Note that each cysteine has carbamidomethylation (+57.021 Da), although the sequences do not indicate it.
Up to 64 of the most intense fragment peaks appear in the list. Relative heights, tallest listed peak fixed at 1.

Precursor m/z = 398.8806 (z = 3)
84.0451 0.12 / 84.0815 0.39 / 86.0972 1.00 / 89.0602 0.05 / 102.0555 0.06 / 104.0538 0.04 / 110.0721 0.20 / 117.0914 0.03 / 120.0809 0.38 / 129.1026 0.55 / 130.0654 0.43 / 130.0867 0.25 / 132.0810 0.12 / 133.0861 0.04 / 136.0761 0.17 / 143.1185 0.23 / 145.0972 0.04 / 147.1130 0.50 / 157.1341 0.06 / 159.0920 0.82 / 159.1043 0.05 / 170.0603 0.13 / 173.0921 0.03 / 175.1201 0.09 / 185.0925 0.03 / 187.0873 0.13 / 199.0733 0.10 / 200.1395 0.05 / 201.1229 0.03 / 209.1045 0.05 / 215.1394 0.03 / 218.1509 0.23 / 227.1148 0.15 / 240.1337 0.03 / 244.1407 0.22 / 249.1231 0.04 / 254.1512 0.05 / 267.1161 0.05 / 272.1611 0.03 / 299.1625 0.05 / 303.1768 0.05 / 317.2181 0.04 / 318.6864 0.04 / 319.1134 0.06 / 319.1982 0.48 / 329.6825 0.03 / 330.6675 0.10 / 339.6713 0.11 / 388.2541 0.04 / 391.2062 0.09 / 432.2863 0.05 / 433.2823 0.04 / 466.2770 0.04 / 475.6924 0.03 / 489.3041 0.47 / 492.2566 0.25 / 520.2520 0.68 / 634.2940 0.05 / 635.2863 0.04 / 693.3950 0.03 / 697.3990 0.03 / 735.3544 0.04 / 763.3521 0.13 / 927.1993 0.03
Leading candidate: SRFEWGITAK
Conf.: confident
Also possible: none found
Formula: C55H83N15O15
Share of listed intensity explained: 72%
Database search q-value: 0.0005
From protein: Chromosomal replication initiator protein DnaA (dnaA, O26057)
Taxon: Helicobacter pylori
Precursor neutral mass: 1193.620 Da
Interpreted peaks: immonium L/I 86.10, immonium W 159.09, b4 520.25, y1-H2O 129.10, y1 147.11, y3 319.20, y5 489.30, immonium K-NH3 84.08, immonium F 120.08, a4 492.26, y1-NH3 130.09, y2 218.15, b2 244.14, b2-NH3 227.11, b6 763.35, immonium E-H2O 84.05, b3 391.21, immonium E 102.06, y4 432.29, internal GIT-H2O 254.15, y2-H2O 200.14, internal TA-CO 145.10, a6 735.35, y6-NH3++ 329.68, y2-NH3 201.12, internal IT 215.14, internal TA 173.09, internal GIT 272.16

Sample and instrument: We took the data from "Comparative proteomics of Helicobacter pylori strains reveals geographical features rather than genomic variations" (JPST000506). Recorded for this sample: organism: Helicobacter pylori. enzyme=trypsin.